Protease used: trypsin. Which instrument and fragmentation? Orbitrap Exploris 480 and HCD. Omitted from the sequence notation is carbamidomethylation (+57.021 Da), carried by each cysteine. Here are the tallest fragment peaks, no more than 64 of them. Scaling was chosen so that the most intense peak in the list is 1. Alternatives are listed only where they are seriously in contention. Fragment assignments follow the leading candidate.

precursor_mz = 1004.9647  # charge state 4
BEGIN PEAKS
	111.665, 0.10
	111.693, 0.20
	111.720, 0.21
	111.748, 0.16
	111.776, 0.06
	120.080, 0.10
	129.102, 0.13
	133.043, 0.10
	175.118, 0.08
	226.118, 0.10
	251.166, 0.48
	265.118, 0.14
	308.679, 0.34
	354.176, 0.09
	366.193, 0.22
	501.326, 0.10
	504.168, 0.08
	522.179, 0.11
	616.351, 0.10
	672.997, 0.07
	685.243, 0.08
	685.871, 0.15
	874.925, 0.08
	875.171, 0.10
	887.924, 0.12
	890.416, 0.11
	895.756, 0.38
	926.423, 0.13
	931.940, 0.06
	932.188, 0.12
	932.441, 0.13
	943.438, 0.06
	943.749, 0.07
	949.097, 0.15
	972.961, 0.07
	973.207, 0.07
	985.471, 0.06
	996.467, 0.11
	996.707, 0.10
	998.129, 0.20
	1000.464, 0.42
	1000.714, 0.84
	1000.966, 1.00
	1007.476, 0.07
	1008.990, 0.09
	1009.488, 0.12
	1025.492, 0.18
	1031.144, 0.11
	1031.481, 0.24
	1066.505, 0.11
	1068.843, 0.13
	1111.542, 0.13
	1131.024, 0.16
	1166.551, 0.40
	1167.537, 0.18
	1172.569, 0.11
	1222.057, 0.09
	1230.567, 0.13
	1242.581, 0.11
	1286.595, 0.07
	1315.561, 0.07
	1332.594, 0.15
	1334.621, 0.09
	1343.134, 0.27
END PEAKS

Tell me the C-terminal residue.
R, that is, arginine.

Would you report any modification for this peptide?
No, nothing to report.

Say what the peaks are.
Imm-F: 120.080
Imm-C(cam): 133.043
y1: 175.118
int(PQ): 226.118
y4²⁺: 251.166
a2: 265.118
y5²⁺: 308.679
int(PQQ): 354.176
y6²⁺: 366.193
y4: 501.326
b4-H2O: 504.168
b4: 522.179
y5: 616.351
y17³⁺: 672.997
b5: 685.243
y12²⁺: 685.871
y15²⁺: 887.924
y23³⁺: 895.756
b7: 926.423
y31⁴⁺: 931.940
y31⁴⁺+i: 932.188
y31⁴⁺+2i: 932.441
y24³⁺: 949.097
y25³⁺: 998.129
p-H2O⁴⁺: 1000.464
p-NH3⁴⁺: 1000.714
p-NH3⁴⁺+i: 1000.966
b8-H2O: 1007.476
y17²⁺: 1008.990
y17²⁺+i: 1009.488
b8: 1025.492
y26³⁺: 1031.144
y26³⁺+i: 1031.481
y18²⁺: 1066.505
y27³⁺: 1068.843
y28³⁺: 1111.542
y19²⁺: 1131.024
y20²⁺: 1166.551
b9: 1172.569
y21-NH3²⁺: 1222.057
y21²⁺: 1230.567
b10-NH3: 1315.561
b10: 1332.594
y23-NH3²⁺: 1334.621
y23²⁺: 1343.134

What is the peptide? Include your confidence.
* EYNDYKLVFCPQQAEDNKCEDIGIQIDDDGIRR 0.99